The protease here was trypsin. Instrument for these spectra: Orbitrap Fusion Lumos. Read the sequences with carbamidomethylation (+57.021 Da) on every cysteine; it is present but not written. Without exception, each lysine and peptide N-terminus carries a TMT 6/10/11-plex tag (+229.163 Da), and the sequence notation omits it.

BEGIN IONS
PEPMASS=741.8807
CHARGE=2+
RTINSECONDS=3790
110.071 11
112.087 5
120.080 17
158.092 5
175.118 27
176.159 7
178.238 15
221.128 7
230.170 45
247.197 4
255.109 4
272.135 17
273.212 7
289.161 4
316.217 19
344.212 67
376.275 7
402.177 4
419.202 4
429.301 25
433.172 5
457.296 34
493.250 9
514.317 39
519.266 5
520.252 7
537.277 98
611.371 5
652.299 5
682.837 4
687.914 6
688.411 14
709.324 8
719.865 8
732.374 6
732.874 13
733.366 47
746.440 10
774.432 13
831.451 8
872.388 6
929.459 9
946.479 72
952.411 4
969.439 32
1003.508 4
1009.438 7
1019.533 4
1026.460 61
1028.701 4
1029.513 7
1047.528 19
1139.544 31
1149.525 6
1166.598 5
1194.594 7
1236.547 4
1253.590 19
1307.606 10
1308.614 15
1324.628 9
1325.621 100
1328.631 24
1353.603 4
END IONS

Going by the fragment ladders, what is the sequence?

Precursor record: m/z 741.8807 | charge 2+ | neutral mass 1481.747 Da.

y ladder (C-terminus first), start = water + proton (19.018):
y1 175.118: +156.100 = R
y2 289.161: +114.043 = N
y4 537.277: +248.116 = possibly F + T (order not shown)
y5 652.299: +115.022 = D
y6 709.324: +57.025 = G
y7 872.388: +163.064 = Y
y8 969.439: +97.051 = P
y9 1026.460: +57.021 = G
y10 1139.544: +113.084 = L/I
Gap from the last y ion to MH+: 343.21 = N with the terminal +229.16

In the b series, reading runs from the N-terminus and begins at a proton (1.007):
b1 344.212: +343.205 = N with the terminal +229.16
b2 457.296: +113.084 = L/I
b3 514.317: +57.021 = G
b4 611.371: +97.054 = P
b5 774.432: +163.061 = Y
b6 831.451: +57.019 = G
b7 946.479: +115.028 = D
b8 1047.528: +101.049 = T
b9 1194.594: +147.066 = F
Going from the last b ion to the whole peptide (MH+ minus water): 270.15 = possibly N + R (order not shown)

Match: NLGPYGDTFNR, calculated mass 1481.747 Da. Note that the steps do not separate L from I.

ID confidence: near certain, 99%
Fragment assignments: 112.087: imm R-NH3 | 120.080: imm F | 158.092: y1-NH3 | 175.118: y1 | 230.170: whole tag | 272.135: y2-NH3 | 289.161: y2 | 316.217: a1 | 344.212: b1 | 419.202: y3-NH3 | 429.301: a2 | 433.172: int(PYGD) | 457.296: b2 | 514.317: b3 | 519.266: y4-H2O | 520.252: y4-NH3 | 537.277: y4 | 611.371: b4 | 652.299: y5 | 709.324: y6 | 732.874: precursor-H2O^2+ | 733.366: precursor-NH3^2+ | 746.440: a5 | 774.432: b5 | 831.451: b6 | 872.388: y7 | 929.459: b7-NH3 | 946.479: b7 | 952.411: y8-NH3 | 969.439: y8 | 1009.438: y9-NH3 | 1019.533: a8 | 1026.460: y9 | 1029.513: b8-H2O | 1047.528: b8 | 1139.544: y10 | 1166.598: a9 | 1194.594: b9